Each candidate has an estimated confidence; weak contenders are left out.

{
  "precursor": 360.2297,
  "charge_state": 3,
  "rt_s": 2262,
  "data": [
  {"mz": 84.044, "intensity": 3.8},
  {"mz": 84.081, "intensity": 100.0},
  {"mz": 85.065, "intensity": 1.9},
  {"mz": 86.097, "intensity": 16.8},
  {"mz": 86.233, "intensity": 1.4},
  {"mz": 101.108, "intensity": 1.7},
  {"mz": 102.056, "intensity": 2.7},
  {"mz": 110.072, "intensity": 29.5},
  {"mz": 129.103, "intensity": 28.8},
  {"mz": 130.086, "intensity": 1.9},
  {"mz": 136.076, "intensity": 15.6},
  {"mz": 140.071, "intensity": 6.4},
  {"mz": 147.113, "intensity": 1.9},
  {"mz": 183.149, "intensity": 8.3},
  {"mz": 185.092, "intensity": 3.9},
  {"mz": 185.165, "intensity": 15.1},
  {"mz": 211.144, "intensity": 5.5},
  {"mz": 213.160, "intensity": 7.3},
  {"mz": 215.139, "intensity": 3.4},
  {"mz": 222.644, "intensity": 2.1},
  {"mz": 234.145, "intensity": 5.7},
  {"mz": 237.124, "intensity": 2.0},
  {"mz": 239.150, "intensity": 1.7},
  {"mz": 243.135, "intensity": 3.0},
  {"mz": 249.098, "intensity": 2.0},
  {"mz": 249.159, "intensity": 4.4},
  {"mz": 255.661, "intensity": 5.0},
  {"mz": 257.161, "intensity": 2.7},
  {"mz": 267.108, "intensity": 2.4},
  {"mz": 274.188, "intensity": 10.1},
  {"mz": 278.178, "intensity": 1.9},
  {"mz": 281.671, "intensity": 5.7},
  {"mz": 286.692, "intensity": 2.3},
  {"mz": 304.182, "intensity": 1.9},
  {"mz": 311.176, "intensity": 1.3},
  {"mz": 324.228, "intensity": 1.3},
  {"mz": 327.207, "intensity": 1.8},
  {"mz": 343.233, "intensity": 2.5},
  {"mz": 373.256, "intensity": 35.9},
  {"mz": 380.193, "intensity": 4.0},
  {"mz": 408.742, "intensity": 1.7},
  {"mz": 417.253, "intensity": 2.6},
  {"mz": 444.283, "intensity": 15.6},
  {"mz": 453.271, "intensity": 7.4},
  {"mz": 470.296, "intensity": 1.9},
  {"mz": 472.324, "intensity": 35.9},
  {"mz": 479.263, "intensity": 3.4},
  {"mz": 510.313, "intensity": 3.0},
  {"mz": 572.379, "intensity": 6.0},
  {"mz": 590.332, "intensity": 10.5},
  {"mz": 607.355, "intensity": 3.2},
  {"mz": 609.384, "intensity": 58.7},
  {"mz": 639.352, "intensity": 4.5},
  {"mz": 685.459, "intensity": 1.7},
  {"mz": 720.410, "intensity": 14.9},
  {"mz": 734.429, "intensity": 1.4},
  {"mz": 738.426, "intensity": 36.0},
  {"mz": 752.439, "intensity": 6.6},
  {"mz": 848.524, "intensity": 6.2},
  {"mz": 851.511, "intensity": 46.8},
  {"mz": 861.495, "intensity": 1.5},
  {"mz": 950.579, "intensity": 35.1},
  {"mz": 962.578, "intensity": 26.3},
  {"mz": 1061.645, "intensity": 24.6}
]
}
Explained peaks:
* 274.188 = y2 +RV
* 373.256 = y3 +V
* 472.324 = y4 +V
* 609.384 = y5 +H
* 738.426 = y6 +E
* 851.511 = y7 +L
* 950.579 = y8 +V
* 470.296 = b4
* 607.355 = b5 +H
* 304.182 = b5++
* 257.161 = y2-NH3
* 720.410 = y6-H2O
* 417.253 = y7-H2O++
* 211.144 = b2-NH3
* 324.228 = b3-NH3
* 453.271 = b4-NH3
* 590.332 = b5-NH3
* 101.108 = a1
* 185.165 = int. VL-CO
* 213.160 = int. VL
* 215.139 = int. LE-CO
* 243.135 = int. LE
* 249.098 = int. EH-H2O
* 267.108 = int. EH
* 380.193 = int. LEH
* 479.263 = int. VLEH
* 84.044 = E-H2O immonium
* 84.081 = K-NH3 immonium
* 86.097 = L/I immonium
* 102.056 = E immonium
* 110.072 = H immonium
Interpretation: KVLEHVVRV
ID confidence: 0.99
Modifications: none
Elemental formula: C49H87N15O12
Calculated monoisotopic mass: 1077.6659 Da
Explained intensity: 71%
Backbone bonds with an ion: 7 of 8
Order not shown by the fragments: R8-V9

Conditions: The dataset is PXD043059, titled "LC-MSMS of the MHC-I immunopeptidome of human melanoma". Source organism: Homo sapiens. Sample conditions: extract: MHC class I immunoprecipitated peptides. No protease digestion was performed before the peptides were measured. Instrument | orbitrap.